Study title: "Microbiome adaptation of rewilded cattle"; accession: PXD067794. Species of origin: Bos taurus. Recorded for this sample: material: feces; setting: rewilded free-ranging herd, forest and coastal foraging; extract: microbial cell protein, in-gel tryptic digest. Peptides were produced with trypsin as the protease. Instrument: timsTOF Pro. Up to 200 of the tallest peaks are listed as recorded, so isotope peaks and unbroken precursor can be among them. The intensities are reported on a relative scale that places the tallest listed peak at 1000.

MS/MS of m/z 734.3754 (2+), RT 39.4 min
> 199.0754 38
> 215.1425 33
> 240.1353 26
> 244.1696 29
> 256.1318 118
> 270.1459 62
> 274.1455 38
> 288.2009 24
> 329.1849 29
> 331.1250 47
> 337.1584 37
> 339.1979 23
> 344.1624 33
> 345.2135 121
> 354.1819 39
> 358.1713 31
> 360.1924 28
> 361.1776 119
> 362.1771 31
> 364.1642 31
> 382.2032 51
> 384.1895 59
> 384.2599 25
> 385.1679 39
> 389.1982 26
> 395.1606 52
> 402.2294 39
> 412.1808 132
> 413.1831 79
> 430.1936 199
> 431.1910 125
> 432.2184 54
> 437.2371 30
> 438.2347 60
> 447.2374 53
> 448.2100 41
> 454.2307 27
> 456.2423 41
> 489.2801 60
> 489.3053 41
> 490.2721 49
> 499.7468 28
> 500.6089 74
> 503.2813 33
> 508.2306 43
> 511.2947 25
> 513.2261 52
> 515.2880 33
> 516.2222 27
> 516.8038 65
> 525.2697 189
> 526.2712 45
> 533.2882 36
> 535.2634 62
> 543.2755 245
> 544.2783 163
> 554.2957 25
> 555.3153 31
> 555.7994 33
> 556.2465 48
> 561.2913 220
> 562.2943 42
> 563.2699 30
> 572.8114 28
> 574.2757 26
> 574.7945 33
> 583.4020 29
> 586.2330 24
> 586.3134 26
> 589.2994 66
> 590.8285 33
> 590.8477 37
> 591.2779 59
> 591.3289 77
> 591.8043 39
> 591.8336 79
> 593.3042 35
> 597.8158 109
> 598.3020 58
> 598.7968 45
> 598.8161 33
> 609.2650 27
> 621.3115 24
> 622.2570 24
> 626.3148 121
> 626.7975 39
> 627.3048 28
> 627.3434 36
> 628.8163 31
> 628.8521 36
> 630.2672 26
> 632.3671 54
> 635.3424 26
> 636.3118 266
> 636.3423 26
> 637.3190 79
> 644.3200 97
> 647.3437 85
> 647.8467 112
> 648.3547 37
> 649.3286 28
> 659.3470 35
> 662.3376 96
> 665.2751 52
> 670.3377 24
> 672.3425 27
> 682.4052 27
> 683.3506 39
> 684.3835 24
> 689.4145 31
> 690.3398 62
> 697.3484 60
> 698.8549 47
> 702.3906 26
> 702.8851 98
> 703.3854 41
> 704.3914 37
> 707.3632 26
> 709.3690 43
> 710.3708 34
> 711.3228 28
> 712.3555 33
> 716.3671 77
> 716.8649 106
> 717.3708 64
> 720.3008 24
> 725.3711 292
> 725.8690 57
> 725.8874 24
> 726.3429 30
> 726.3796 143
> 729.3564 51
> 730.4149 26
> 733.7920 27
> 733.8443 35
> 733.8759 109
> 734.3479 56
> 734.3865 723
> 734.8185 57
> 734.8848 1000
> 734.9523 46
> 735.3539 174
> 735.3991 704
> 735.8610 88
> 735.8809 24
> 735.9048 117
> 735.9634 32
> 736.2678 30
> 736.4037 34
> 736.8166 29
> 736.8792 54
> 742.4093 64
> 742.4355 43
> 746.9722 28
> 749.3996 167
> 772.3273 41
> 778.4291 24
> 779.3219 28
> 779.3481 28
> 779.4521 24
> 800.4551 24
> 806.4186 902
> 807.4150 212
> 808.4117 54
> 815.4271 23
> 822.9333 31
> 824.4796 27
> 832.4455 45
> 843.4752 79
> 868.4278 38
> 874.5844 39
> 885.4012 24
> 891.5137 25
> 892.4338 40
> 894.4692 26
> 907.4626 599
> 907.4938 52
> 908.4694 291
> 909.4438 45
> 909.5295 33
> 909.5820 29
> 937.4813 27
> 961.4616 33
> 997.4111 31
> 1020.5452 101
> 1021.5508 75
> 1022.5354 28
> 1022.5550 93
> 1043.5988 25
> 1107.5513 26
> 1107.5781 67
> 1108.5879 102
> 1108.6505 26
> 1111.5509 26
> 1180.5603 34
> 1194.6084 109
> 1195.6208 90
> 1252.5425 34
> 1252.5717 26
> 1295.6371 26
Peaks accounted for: y2 288.2009 | y4 489.2801 | y5 636.3118 | y6 749.3996 | y7 806.4186 | y8 907.4626 | y8(2+) 454.2307 | y9 1020.5452 | y10 1107.5781 | y10(2+) 554.2957 | y11 1194.6084 | y11(2+) 597.8158 | y12(2+) 647.3437 | b3 274.1455 | b4 361.1776 | b5 448.2100 | b6 561.2913 | b7 662.3376 | b9 832.4455 | b12 1180.5603 | y8-CH4SO 843.4752 | y11-NH3(2+) 589.2994 | b3-H2O 256.1318 | b5-H2O 430.1936 | b6-H2O 543.2755 | b7-H2O 644.3200 | b10-H2O 961.4616 | parent-H2O(2+) 725.3711 | b4 13C 362.1771 | b6-H2O 13C 544.2783 | b6 13C 562.2943 | y5 13C 637.3190 | y12(2+) 13C 647.8467 | parent-H2O(2+) 13C 725.8690 | y7 13C 807.4150 | y7 13C2 808.4117 | y8 13C 908.4694 | y9 13C 1021.5508 | y9 13C2 1022.5550 | y11 13C 1195.6208
Top candidate: SSVSSLTGLM[+15.9949]SNIR, 99%
PTMs: oxidation on M10 | Chemical formula: C59H106N18O23S | Calculated mass: 1466.7399 Da | Explained intensity: 37% | Bond coverage: 10 of 13 | From protein: BPI fold containing family A, member 2C (BSP30C, Q0PH99) | Species: Bos taurus | Precursor neutral mass: 1466.736 Da | Stretches of unproven order: S11-N12, I13-R14